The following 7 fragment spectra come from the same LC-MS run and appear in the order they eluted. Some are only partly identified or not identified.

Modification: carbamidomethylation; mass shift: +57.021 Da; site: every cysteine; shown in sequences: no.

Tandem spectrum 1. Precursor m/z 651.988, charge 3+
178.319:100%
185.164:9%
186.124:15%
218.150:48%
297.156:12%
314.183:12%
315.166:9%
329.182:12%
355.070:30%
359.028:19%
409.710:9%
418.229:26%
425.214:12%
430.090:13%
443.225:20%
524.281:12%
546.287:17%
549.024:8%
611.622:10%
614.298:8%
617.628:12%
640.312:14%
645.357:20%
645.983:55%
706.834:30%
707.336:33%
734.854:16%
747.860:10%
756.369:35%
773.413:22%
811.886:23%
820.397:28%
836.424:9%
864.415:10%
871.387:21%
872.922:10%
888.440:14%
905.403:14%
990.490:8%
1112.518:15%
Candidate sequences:
1. EGKQVGSGVTTDQVQAEAK + a sodium ion in place of a proton (+21.982 Da) (site open), probability 0.90
Measured neutral mass: 1952.942 Da
Peak identities: 186.124 = internal GK, 218.150 = y2, 297.156 = b3-H2O, 314.183 = internal GKQ, 315.166 = b3, 329.182 = y3-H2O, 418.229 = y4, 425.214 = b4-H2O, 443.225 = b4, 524.281 = b5-H2O, 546.287 = y5, 645.357 = y6, 645.983 = prec-H2O+++, 706.834 = y14++, 707.336 = y14++ 13C, 747.860 = y15-NH3++, 756.369 = y15++, 773.413 = y7, 811.886 = y16-NH3++, 820.397 = y16++, 1112.518 = y10

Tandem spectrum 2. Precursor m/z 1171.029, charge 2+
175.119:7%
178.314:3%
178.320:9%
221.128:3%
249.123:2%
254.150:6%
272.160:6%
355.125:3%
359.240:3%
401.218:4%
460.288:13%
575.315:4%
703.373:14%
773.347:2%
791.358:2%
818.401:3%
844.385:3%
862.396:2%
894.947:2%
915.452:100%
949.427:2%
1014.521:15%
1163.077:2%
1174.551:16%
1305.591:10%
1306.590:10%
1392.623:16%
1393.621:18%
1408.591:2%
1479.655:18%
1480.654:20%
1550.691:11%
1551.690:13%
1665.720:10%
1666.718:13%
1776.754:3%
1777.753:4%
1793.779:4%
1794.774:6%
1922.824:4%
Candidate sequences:
1. GLTFQQ(+0.98)N(+0.98)ASSMCVPDQDTAIR, probability 0.65
2. GLTFQ(+0.98)QN(+0.98)ASSMCVPDQDTAIR, probability 0.35
Positional isomers that this scan does not fully resolve.
Measured neutral mass: 2340.043 Da
Peak identities for the first candidate: 175.119 = y1, 221.128 = internal TF-CO, 249.123 = internal TF, 254.150 = b3-H2O, 272.160 = b3, 359.240 = y3, 401.218 = b4-H2O, 460.288 = y4, 575.315 = y5, 703.373 = y6, 773.347 = b7-H2O, 791.358 = b7, 818.401 = y7, 844.385 = b8-H2O, 862.396 = b8, 915.452 = y8, 949.427 = b9, 1014.521 = y9, 1174.551 = y10, 1305.591 = y11, 1306.590 = y11 13C, 1392.623 = y12, 1393.621 = y12 13C, 1408.591 = b13-H2O, 1479.655 = y13, 1480.654 = y13 13C, 1550.691 = y14, 1551.690 = y14 13C, 1665.720 = y15, 1666.718 = y15 13C, 1776.754 = y16-H2O, 1777.753 = y16-H2O 13C, 1794.774 = y16, 1922.824 = y17

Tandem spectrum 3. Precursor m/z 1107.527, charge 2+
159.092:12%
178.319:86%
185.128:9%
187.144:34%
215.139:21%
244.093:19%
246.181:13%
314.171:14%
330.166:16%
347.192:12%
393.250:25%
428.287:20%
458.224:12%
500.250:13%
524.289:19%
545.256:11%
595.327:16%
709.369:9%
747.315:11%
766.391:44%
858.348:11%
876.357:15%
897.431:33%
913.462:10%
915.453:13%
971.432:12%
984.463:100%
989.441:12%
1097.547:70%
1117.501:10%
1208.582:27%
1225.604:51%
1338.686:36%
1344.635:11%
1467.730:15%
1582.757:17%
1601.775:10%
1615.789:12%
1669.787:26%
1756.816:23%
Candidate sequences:
1. TLN(+0.98)QSSDELQLSMGNAMFVK, probability 0.98
Chemical formula: C93H152N24O34S2
Explained intensity: 76%
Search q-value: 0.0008
From protein: Alpha-1-antichymotrypsin (SERPINA3, P01011)
Residues: 125-144
Species: Homo sapiens
Measured neutral mass: 2213.039 Da
Peak identities: 187.144 = a2, 215.139 = b2, 244.093 = internal N(+0.98)Q, 246.181 = y2, 330.166 = b3, 393.250 = y3, 458.224 = b4, 524.289 = y4, 545.256 = b5, 595.327 = y5, 709.369 = y6, 747.315 = b7, 766.391 = y7, 858.348 = b8-H2O, 876.357 = b8, 897.431 = y8, 971.432 = b9-H2O, 984.463 = y9, 989.441 = b9, 1097.547 = y10, 1117.501 = b10, 1208.582 = y11-NH3, 1225.604 = y11, 1338.686 = y12, 1467.730 = y13, 1582.757 = y14, 1669.787 = y15, 1756.816 = y16

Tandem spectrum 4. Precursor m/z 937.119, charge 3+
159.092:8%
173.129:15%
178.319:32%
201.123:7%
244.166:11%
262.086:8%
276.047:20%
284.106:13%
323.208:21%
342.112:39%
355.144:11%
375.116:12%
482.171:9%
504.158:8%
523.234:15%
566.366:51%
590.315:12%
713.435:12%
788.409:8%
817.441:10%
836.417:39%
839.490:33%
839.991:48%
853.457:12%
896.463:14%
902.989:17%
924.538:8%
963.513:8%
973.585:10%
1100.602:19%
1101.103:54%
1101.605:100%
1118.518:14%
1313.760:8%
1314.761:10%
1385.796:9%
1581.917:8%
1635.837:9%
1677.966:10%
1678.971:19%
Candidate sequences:
1. TVDKSTGKPTLYN(+0.98)VSLVMSDTAGTCY, probability 0.50
Measured neutral mass: 2808.335 Da
Peak identities: 173.129 = a2, 201.123 = b2, 342.112 = y2, 482.171 = y4-H2O, 817.441 = b8, 853.457 = b16++, 902.989 = b17++

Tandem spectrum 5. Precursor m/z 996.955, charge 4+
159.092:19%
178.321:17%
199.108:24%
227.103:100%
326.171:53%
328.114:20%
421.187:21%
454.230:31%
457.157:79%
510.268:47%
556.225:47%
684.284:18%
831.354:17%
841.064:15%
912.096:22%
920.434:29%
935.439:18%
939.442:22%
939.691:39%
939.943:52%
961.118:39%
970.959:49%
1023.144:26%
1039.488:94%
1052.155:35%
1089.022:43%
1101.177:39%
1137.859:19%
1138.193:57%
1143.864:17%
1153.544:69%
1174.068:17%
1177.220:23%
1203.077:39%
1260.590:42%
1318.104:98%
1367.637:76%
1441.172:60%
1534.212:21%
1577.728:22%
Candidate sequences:
1. DDPEVQFSWFVDDVEVHTAQTQPREEQFN(+0.98)STFR, probability 0.70
2. DDPEVQFSWFVDDVEVHTAQTQPREEQ(+0.98)FNSTFR, probability 0.10
3. DDPEVQFSWFVDDVEVHTAQTQ(+0.98)PREEQFNSTFR, probability 0.10
4. DDPEVQFSWFVDDVEVHTAQ(+0.98)TQPREEQFNSTFR, probability 0.05
Positional isomers that this scan does not fully resolve.
Measured neutral mass: 3983.791 Da
Peak identities for the first candidate: 159.092 = imm. W, 199.108 = internal PE-CO, 227.103 = internal PE, 326.171 = internal PEV, 328.114 = b3, 421.187 = internal FSW, 454.230 = internal PEVQ, 457.157 = b4, 510.268 = y4, 556.225 = b5, 684.284 = b6, 831.354 = b7, 912.096 = y23+++, 920.434 = y15++, 939.442 = y31++++, 939.691 = y31++++ 13C, 939.943 = y31++++ 13C2, 961.118 = y24+++, 970.959 = y16++, 1023.144 = y25+++, 1039.488 = y17++, 1052.155 = y26+++, 1089.022 = y18++, 1101.177 = y27+++, 1143.864 = y28+++, 1153.544 = y19++, 1203.077 = y20++, 1260.590 = y21++, 1318.104 = y22++, 1367.637 = y23++, 1441.172 = y24++, 1534.212 = y25++, 1577.728 = y26++

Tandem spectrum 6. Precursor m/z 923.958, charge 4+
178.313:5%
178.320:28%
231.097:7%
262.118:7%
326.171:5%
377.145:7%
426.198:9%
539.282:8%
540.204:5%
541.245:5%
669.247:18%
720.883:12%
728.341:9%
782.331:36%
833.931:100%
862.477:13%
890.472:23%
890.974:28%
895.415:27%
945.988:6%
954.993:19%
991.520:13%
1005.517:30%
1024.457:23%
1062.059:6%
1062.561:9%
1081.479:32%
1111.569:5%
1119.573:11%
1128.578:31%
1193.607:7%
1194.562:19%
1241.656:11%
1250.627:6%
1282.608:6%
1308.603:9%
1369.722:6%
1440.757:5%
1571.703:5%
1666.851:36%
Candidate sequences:
1. ADTHDEILEGLNFN(+0.98)LTEIPEAQIHEGFQELLR, probability 0.95
Chemical formula: C163H250N42O56
Explained intensity: 90%
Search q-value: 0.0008
From protein: Alpha-1-antitrypsin (SERPINA1, P01009)
Residues: 94-125
Species: Homo sapiens
Measured neutral mass: 3691.803 Da
Peak identities: 231.097 = internal TE, 262.118 = internal NF, 377.145 = internal NFN(+0.98), 426.198 = internal PEAQ, 539.282 = internal PEAQI, 540.204 = b5, 541.245 = b10++, 669.247 = b6, 720.883 = y12++, 728.341 = b13++, 782.331 = b7, 833.931 = y14++, 862.477 = y7, 890.472 = y15++, 890.974 = y15++ 13C, 895.415 = b8, 945.988 = y16-H2O++, 954.993 = y16++, 991.520 = y8, 1005.517 = y17++, 1024.457 = b9, 1062.059 = y18++, 1062.561 = y18++ 13C, 1081.479 = b10, 1119.573 = y19++, 1128.578 = y9, 1194.562 = b11, 1241.656 = y10, 1308.603 = b12, 1369.722 = y11, 1440.757 = y12, 1666.851 = y14

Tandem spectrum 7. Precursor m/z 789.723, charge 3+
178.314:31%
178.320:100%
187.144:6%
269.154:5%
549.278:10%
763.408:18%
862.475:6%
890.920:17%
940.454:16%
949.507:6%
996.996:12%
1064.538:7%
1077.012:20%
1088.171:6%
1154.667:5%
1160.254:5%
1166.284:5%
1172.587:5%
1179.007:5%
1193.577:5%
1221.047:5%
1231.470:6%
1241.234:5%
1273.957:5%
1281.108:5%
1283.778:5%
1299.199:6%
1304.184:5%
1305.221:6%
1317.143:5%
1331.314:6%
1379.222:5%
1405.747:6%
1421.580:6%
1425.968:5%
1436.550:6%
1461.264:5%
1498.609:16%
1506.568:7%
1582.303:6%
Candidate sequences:
1. LTCLVTDLTTYDSVTISWTR with a sodium ion in place of a proton (+21.982 Da); the site is not settled, probability 0.40
Measured neutral mass: 2366.147 Da
Peak identities: 187.144 = a2, 549.278 = y4, 763.408 = y6, 862.475 = y7, 890.920 = y15++, 940.454 = y16++, 949.507 = y8, 996.996 = y17++, 1064.538 = y9, 1077.012 = y18++

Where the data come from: Sample organism: Homo sapiens. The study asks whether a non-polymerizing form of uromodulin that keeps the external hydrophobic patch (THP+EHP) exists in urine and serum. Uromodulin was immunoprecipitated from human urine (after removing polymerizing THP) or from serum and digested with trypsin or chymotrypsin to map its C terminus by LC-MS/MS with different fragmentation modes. The protein sample was treated with trypsin for digestion. Acquired with HCD fragmentation.